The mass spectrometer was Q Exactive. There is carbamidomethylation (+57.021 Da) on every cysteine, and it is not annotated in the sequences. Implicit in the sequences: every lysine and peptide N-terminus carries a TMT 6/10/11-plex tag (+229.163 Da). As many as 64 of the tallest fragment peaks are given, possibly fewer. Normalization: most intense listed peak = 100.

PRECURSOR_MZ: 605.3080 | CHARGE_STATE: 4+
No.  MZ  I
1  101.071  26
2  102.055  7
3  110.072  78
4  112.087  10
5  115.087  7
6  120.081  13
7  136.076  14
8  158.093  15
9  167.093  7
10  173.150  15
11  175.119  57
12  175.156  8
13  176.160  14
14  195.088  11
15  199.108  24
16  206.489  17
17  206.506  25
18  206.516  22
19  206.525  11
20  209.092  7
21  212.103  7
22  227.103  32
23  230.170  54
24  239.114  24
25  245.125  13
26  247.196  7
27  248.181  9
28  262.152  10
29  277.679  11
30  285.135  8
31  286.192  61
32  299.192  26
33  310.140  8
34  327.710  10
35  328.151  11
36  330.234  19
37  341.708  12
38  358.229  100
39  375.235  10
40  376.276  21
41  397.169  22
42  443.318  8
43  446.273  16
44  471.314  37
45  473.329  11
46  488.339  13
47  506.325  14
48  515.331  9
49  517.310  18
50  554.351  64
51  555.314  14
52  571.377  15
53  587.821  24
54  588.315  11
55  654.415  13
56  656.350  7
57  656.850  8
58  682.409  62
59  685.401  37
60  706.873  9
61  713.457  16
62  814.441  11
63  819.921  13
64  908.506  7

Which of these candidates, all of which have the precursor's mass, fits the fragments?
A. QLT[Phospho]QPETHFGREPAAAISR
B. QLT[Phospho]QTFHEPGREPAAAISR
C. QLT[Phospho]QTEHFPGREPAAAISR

The answer is A.

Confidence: high, 99%
Fragment ions:
m/z 101.071: Q immonium
m/z 102.055: E immonium
m/z 110.072: H immonium
m/z 112.087: R-NH3 immonium
m/z 120.081: F immonium
m/z 158.093: y1-NH3
m/z 175.119: y1
m/z 199.108: internal PE-CO
m/z 209.092: internal PE-H2O
m/z 227.103: internal PE
m/z 230.170: cleaved tag
m/z 239.114: internal TH
m/z 245.125: y2-NH3
m/z 262.152: y2
m/z 285.135: internal HF
m/z 310.140: internal PET-H2O
m/z 328.151: internal PET
m/z 330.234: a1
m/z 358.229: b1
m/z 375.235: y3
m/z 443.318: a2
m/z 446.273: y4
m/z 471.314: b2
m/z 517.310: y5
m/z 554.351: b3-H3PO4
m/z 587.821: y11^2
m/z 588.315: y11^2 13C
m/z 656.350: y12^2
m/z 656.850: y12^2 13C
m/z 682.409: b4-H3PO4
m/z 685.401: y7
m/z 706.873: y13^2
m/z 814.441: y8
m/z 819.921: y15^2
m/z 908.506: b6-H3PO4